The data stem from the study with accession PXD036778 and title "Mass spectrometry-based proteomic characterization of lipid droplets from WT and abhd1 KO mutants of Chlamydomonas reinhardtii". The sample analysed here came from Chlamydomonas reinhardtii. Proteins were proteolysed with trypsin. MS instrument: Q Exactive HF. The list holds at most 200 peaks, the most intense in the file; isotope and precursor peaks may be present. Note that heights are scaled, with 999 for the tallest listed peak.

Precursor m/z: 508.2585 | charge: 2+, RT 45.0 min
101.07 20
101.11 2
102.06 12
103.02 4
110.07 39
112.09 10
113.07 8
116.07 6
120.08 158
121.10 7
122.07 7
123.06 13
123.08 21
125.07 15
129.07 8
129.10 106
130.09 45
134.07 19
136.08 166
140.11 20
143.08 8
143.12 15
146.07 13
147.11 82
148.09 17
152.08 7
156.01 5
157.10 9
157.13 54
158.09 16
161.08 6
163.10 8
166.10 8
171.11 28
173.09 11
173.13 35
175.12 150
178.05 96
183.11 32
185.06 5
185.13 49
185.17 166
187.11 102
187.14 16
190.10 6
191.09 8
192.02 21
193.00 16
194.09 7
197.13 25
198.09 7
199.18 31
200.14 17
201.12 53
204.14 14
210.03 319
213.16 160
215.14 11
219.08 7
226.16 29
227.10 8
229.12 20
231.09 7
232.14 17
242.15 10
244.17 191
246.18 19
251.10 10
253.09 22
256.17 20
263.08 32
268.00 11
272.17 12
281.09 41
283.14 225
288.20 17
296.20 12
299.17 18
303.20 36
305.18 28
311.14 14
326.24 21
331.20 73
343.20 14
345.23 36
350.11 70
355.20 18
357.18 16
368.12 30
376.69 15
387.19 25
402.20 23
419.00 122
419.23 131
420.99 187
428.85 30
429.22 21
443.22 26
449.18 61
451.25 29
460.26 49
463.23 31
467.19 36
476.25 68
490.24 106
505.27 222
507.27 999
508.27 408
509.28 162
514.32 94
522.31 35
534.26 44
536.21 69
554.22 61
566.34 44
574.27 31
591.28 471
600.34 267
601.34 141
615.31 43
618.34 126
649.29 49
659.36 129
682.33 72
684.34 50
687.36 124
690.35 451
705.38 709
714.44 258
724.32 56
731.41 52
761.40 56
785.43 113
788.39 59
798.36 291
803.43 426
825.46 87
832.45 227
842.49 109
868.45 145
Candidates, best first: {"FYSISSSPK": "near certain, 99%"}
PTMs: none
Calculated mass: 1014.5022 Da
Mass error: +0.2 ppm
Bond coverage: 7 of 8
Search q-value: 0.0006
Measured neutral mass: 1014.502 Da
Residues whose order the peaks leave open: none
Peaks accounted for: 147.11: y(1) | 244.17: y(2) | 331.20: y(3) | 505.27: y(5) | 618.34: y(6) | 705.38: y(7) | 868.45: y(8) | 311.14: b(2) | 129.10: y(1)-H2O | 130.09: y(1)-NH3 | 226.16: y(2)-H2O | 600.34: y(6)-H2O | 687.36: y(7)-H2O | 283.14: a(2) | 101.11: imm. K | 120.08: imm. F | 136.08: imm. Y | 601.34: y(6)-H2O+i